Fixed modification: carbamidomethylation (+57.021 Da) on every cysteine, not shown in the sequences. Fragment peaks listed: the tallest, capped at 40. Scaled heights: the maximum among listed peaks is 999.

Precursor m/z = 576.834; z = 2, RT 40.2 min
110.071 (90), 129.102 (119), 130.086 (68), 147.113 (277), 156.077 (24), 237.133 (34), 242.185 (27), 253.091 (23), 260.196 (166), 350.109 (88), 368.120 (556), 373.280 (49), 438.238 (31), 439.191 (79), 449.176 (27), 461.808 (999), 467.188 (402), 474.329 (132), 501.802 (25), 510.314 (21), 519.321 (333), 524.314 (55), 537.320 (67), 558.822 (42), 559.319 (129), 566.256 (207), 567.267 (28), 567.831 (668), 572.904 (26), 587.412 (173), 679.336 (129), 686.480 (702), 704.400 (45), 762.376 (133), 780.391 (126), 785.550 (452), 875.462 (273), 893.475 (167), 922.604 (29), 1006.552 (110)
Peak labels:
* 147.113 = y1
* 260.196 = y2
* 373.280 = y3
* 474.329 = y4
* 587.412 = y5
* 686.480 = y6
* 785.550 = y7
* 922.604 = y8
* 461.808 = y8++
* 519.321 = y9++
* 368.120 = b3
* 467.188 = b4
* 566.256 = b5
* 679.336 = b6
* 780.391 = b7
* 893.475 = b8
* 1006.552 = b9
* 129.102 = y1-H2O
* 130.086 = y1-NH3
* 242.185 = y2-H2O
* 510.314 = y9-H2O++
* 350.109 = b3-H2O
* 449.176 = b4-H2O
* 762.376 = b7-H2O
* 875.462 = b8-H2O
* 438.238 = b8-H2O++
* 439.191 = a4
* 567.831 = precursor-H2O++
* 237.133 = internal HV
* 253.091 = internal DH
* 110.071 = immonium H
Proposed peptide: DDHVVITLLK (99%)
Elemental formula: C52H89N13O16 | Calculated monoisotopic mass: 1151.6550 Da | Matched intensity: 94% | Observed mass: 1151.653 Da

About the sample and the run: The sample: run type: standard. Note that fragmentation was by HCD. Origin: chemical peptide synthesis.